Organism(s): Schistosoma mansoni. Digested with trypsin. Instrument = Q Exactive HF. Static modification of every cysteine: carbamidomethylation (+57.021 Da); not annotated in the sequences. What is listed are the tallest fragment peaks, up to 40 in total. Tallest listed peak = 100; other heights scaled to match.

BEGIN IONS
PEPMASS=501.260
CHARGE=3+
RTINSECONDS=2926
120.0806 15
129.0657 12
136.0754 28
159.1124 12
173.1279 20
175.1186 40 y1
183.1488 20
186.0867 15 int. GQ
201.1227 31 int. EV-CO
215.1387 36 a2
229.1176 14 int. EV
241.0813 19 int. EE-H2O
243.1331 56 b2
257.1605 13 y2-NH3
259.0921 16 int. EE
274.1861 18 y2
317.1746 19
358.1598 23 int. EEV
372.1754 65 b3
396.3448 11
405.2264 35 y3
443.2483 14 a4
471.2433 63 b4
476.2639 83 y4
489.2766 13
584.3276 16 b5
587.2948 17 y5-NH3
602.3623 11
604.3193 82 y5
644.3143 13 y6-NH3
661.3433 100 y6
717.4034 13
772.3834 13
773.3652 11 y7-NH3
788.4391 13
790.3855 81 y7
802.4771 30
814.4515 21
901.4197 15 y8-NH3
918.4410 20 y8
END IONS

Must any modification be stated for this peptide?
No, none.

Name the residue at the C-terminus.
Arginine, R.

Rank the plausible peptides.
1. IEEVIQEGQAMVR | 0.99

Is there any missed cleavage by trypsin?
None.

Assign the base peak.
m/z: 661.3433 | Ion: y6 | Description: the last 6 residues (GQAMVR), charge 1+

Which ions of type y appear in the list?
y1, y2, y3, y4, y5, y6, y7 and y8.

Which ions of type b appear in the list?
b2, b3, b4 and b5.